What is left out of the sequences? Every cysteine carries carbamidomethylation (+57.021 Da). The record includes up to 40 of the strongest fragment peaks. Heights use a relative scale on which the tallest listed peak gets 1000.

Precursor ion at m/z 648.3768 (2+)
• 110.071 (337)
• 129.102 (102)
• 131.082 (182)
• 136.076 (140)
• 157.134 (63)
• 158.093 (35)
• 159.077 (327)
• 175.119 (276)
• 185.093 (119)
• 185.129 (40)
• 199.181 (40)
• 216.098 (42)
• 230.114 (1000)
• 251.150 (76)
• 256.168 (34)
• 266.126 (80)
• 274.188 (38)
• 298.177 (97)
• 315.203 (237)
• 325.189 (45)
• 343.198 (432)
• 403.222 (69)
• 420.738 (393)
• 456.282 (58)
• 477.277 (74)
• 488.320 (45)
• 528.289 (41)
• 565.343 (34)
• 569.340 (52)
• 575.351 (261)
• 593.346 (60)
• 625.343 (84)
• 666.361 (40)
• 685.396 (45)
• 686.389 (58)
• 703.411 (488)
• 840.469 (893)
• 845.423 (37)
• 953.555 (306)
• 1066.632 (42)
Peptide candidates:
1. SAALIHQSTLVR (firm, 99%)
PTMs: none
Formula: C56H98N18O17
Theoretical neutral mass: 1294.7357 Da
Cleavages seen: 9 of 11
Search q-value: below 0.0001
Measured neutral mass: 1294.739 Da
Assignments:
110.071: imm. H
131.082: a2
157.134: internal AL-28
158.093: y1-17
159.077: b2
175.119: y1
185.129: internal AL
216.098: internal QS
230.114: b3
251.150: internal IH
256.168: internal AAL
266.126: internal HQ
274.188: y2
315.203: a4
325.189: b4-18
343.198: b4
420.738: y7^2
456.282: b5
477.277: y8^2
488.320: y4
565.343: a6
569.340: y10^2
575.351: y5
593.346: b6
685.396: y6-18
686.389: y6-17
703.411: y6
840.469: y7
953.555: y8
1066.632: y9

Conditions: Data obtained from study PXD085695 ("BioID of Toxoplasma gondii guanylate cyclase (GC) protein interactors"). Taxon: Toxoplasma gondii RH. Experimental condition: strain: RH; material: tachyzoites (purified from human foreskin fibroblasts); treatment: biotin 160 µM; time: 18 h; medium: D10 medium on human foreskin fibroblasts; extract: streptavidin pull-down of biotinylated proteins, on-bead trypsin digest. Proteolysis was carried out with trypsin. Spectra were acquired on Q Exactive.